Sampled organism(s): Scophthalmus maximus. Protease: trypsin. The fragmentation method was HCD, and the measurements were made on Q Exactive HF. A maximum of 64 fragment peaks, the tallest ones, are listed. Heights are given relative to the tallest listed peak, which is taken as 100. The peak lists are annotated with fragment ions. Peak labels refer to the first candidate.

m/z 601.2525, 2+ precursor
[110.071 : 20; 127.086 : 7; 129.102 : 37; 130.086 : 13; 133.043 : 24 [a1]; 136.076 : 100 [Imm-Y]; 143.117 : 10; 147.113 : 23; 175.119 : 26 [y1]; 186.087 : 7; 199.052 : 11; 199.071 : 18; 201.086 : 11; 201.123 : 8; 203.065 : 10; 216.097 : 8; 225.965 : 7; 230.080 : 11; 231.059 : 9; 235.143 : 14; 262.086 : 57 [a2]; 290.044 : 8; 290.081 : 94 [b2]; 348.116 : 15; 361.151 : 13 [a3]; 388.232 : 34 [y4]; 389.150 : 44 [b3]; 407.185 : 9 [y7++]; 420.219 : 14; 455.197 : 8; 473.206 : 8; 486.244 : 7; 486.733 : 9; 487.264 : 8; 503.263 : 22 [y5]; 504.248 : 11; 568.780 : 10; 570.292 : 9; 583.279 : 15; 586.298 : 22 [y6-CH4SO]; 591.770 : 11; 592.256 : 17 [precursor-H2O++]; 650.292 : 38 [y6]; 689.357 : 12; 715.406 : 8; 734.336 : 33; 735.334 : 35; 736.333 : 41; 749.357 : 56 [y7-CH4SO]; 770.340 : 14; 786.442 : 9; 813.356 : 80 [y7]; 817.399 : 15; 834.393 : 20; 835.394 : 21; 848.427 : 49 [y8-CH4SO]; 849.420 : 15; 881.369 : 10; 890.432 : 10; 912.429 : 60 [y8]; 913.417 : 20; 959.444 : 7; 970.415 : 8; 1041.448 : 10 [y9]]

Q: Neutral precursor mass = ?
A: (m/z − 1.00728) × 2 = 1200.490 Da.

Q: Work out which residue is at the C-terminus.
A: R, that is, arginine.

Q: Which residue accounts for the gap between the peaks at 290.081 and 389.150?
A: For a gap of 99.069, the match is valine (V), with residue mass 99.068.

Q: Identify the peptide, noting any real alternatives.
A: C(cam)EVYM(ox)DGGVR (prob. 99%)

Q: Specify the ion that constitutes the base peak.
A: m/z 136.076 represents Imm-Y, namely the immonium ion of tyrosine.

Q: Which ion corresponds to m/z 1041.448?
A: Ion y9 is the peak at m/z 1041.448: the last 9 residues (EVYMDGGVR), charge 1+.

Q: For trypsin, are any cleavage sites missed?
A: None.